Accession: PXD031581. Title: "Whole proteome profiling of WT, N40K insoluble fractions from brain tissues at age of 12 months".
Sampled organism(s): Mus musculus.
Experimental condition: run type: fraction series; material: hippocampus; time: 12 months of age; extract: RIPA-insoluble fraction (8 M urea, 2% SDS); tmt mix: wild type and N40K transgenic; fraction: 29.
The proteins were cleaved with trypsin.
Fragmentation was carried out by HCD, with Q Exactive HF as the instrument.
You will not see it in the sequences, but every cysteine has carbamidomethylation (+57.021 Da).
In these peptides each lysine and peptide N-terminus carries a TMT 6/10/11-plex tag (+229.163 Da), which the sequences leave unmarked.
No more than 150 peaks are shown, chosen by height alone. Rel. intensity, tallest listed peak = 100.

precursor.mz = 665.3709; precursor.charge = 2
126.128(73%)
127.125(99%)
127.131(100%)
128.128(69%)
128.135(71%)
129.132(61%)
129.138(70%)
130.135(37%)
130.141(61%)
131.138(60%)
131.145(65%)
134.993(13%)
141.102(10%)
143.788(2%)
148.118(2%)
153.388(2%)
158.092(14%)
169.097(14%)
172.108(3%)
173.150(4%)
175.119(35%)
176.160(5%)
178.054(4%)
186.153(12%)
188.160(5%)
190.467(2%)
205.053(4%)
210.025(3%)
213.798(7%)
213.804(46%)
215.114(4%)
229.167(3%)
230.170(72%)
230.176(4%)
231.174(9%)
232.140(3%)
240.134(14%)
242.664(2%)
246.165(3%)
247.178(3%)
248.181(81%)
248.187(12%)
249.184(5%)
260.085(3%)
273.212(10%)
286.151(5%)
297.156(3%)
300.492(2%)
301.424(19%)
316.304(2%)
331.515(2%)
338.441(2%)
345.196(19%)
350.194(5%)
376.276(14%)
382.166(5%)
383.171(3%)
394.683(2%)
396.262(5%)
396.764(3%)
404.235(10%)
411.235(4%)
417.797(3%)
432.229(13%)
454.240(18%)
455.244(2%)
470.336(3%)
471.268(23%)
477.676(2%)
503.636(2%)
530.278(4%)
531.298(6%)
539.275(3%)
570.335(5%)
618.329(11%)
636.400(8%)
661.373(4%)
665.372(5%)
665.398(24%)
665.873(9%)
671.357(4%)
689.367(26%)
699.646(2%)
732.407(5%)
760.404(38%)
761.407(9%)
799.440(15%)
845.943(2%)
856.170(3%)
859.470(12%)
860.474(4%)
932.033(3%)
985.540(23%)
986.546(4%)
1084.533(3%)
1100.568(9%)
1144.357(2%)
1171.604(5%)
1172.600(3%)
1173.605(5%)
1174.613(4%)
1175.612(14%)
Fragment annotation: reporter ion (127.13); reporter ion (127.13); reporter ion (126.13); whole tag (230.17); reporter ion (128.14); reporter ion (129.14); reporter ion (128.13); reporter ion (131.15); reporter ion (129.13); reporter ion (130.14); reporter ion (131.14); b6 (760.40); reporter ion (130.14); y1 (175.12); b5 (689.37); y11 (985.54); y5 (471.27); b1 (345.20); y5-NH3 (454.24); y9 (799.44); y1-NH3 (158.09); internal PAA (240.13); b2 (432.23); b7 (859.47); b4 (618.33); a2 (404.24); whole tag M+1 (231.17); b6 M+1 (761.41); b3 (531.30); y3-NH3 (286.15); a6 (732.41); y6 (570.34); p++ (665.37); a5 (661.37); b7 M+1 (860.47); y11 M+1 (986.55); b5-H2O (671.36); y2-NH3 (215.11); y2 (232.14); internal PAAG (297.16); y5-NH3 M+1 (455.24)
Candidate peptides:
1. DSVSAAVPAAGR - very strong, 99%
PTMs: only the fixed ones
Theoretical neutral mass: 1328.7251 Da
Precursor mass error: +1.6 ppm
Cleavages seen: 9 of 11
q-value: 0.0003
Protein match: Rho GTPase-activating protein 17 (Arhgap17, Q3UIA2)
Protein positions: 581-592
Species: Mus musculus
Residues whose order the peaks leave open: P8-A10